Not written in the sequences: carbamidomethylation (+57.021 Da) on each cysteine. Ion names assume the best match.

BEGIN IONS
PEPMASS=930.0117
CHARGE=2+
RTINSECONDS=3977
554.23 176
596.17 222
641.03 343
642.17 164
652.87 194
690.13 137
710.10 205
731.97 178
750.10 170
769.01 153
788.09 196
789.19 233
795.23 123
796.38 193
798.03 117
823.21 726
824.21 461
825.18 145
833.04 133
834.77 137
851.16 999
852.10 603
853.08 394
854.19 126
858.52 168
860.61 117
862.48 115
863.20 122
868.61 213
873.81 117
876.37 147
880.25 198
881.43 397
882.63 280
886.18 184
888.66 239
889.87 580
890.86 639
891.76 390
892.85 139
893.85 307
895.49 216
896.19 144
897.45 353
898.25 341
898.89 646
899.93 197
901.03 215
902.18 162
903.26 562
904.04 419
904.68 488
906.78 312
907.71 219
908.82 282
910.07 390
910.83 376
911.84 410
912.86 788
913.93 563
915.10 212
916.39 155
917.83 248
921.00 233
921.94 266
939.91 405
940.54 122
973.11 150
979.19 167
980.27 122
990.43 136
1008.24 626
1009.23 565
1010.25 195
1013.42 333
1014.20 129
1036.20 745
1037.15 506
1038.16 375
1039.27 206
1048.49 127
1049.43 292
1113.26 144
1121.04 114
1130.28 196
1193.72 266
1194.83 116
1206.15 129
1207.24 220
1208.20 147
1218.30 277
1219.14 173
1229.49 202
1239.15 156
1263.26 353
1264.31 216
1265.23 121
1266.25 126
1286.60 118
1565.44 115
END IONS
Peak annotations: 641.03 y5; 851.16 y7 +PL; 979.19 y8 +Q; 1036.20 y9 +G; 1263.26 y12 +GGI; 596.17 b7; 710.10 b9 +GG; 823.21 b10 +I; 880.25 b11 +G; 1008.24 b12 +Q; 1218.30 b14 +PL; 1565.44 b17 +SM(+15.99)L; 921.00 parent-H2O++; 642.17 y5 isotope; 824.21 b10 isotope; 852.10 y7 isotope; 980.27 y8 isotope; 1037.15 y9 isotope; 1219.14 b14 isotope; 1264.31 y12 isotope
Ranked matches:
1. VAIIGAAGGIGQPLSM(+15.99)LM(+15.99)K - 50%
2. VAILGAAGGIGQPLSM(+15.99)LM(+15.99)K - 50%
Observed mass: 1858.009 Da

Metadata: Proteins were cut into peptides with trypsin. Fragmentation mode: CID. The fragment scans are low resolution (about ±0.5 m/z).